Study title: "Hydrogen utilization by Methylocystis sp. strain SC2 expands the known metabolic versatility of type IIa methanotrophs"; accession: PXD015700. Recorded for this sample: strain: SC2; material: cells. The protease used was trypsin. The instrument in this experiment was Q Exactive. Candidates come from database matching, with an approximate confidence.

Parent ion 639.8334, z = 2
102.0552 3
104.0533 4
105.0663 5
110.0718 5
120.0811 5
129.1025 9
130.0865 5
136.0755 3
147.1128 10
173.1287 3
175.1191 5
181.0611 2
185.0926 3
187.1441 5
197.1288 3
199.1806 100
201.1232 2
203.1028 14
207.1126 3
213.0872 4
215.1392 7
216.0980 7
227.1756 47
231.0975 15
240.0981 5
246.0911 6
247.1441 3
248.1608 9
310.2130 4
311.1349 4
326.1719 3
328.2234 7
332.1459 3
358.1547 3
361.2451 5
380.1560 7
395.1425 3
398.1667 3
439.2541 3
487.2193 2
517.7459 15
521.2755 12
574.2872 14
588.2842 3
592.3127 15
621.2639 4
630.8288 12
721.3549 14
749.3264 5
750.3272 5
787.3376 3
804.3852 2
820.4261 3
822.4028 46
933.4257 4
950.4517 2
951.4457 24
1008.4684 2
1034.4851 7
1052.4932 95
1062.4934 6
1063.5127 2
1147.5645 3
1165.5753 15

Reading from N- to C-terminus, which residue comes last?
Lysine (K)

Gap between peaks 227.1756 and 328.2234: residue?
The gap comes to 101.0478. The residue that fits is threonine (T), residue mass 101.0477.

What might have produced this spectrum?
ILTETEAC(cam)LTK 99%

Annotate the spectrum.
147.1128 [y1], 248.1608 [y2], 361.2451 [y3], 521.2755 [y4], 592.3127 [y5], 721.3549 [y6], 822.4028 [y7], 951.4457 [y8], 1052.4932 [y9], 1165.5753 [y10], 227.1756 [b2], 328.2234 [b3], 129.1025 [y1-H2O], 130.0865 [y1-NH3], 804.3852 [y7-H2O], 1034.4851 [y9-H2O], 517.7459 [y9-H2O 2+], 1147.5645 [y10-H2O], 574.2872 [y10-H2O 2+], 310.2130 [b3-H2O], 439.2541 [b4-H2O], 199.1806 [a2], 630.8288 [precursor-H2O 2+], 187.1441 [int. LT-CO], 197.1288 [int. LT-H2O], 203.1028 [int. TE-CO], 213.0872 [int. TE-H2O], 215.1392 [int. LT], 231.0975 [int. TE], 332.1459 [int. TET], 102.0552 [imm(E)]

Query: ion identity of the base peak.
The ion a2 accounts for m/z 199.1806: the first 2 residues (IL), charge 1+, minus CO.

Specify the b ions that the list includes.
b2 and b3.

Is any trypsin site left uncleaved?
Missed cleavages: none.

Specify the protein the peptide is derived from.
ATP-dependent protease ATPase subunit HslU (hslU, A0A9W6GT50, Methylocystis echinoides), residues 335 to 345; number of other genes with the same peptide: 1.